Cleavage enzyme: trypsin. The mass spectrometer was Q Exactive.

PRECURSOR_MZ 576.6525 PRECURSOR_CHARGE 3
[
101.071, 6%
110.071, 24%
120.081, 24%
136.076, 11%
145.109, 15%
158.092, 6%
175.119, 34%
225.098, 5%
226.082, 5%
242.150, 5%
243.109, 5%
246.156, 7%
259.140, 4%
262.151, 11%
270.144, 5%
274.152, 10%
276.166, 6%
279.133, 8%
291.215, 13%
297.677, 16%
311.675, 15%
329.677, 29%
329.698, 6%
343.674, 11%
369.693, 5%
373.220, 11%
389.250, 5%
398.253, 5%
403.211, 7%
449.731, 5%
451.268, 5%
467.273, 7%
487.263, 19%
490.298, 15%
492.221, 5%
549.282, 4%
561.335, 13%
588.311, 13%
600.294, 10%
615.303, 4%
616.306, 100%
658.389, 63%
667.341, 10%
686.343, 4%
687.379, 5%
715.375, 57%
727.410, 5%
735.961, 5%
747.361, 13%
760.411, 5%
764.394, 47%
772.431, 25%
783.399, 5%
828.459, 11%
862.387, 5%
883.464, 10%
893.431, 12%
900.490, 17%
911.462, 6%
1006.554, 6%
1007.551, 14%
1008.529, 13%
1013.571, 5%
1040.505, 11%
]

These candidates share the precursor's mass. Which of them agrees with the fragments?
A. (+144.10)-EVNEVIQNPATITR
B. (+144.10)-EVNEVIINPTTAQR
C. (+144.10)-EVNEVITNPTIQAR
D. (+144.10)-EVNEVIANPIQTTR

Result: A, (+144.10)-EVNEVIQNPATITR.

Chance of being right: 99%
Peak assignments: 101.07 (immonium Q), 145.11 (tag ion), 158.09 (y1-NH3), 175.12 (y1), 242.15 (int(IQ)), 243.11 (int(QN)), 246.16 (a1), 259.14 (y2-NH3), 270.14 (int(PAT)), 274.15 (b1), 276.17 (y2), 329.70 (y6(2+)), 373.22 (b2), 389.25 (y3), 487.26 (b3), 490.30 (y4), 561.34 (y5), 588.31 (a4), 616.31 (b4), 658.39 (y6), 687.38 (a5), 715.38 (b5), 772.43 (y7), 828.46 (b6), 883.46 (y8-NH3), 900.49 (y8), 1013.57 (y9)